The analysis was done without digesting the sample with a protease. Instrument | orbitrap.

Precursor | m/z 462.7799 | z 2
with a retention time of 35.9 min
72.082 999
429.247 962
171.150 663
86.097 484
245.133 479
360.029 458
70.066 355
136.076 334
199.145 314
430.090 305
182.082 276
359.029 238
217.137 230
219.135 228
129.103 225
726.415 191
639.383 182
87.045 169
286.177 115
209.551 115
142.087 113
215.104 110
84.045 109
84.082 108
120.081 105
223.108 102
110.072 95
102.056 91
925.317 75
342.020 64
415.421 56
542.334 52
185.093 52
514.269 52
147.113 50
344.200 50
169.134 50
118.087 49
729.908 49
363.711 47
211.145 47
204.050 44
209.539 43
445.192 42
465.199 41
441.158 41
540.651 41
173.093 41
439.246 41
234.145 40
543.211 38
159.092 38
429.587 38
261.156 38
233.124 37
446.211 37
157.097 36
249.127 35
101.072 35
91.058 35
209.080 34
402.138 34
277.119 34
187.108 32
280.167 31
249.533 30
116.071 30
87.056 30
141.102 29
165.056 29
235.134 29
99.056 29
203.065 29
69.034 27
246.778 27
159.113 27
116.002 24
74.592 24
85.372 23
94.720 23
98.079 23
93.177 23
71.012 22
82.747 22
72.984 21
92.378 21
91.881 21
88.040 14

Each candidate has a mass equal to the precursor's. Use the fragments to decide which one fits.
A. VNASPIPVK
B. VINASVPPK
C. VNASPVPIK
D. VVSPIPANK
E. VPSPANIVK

It is D, VVSPIPANK. Number of matched b and y ions: 1 for A, 1 for B, 1 for C, 9 for D and 1 for E.

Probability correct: 0.99
Fragment matches:
y1	147.113
y2	261.156
y4	429.247
y5	542.334
y6	639.383
y7	726.415
y7++	363.711
b2	199.145
b3	286.177
y1-H2O	129.103
a2	171.150
int SP-CO	157.097
int VS-CO	159.113
int SP	185.093
int VS	187.108
int PI	211.145
immonium P	70.066
immonium V	72.082
immonium K-NH3	84.082
immonium L/I	86.097
immonium N	87.056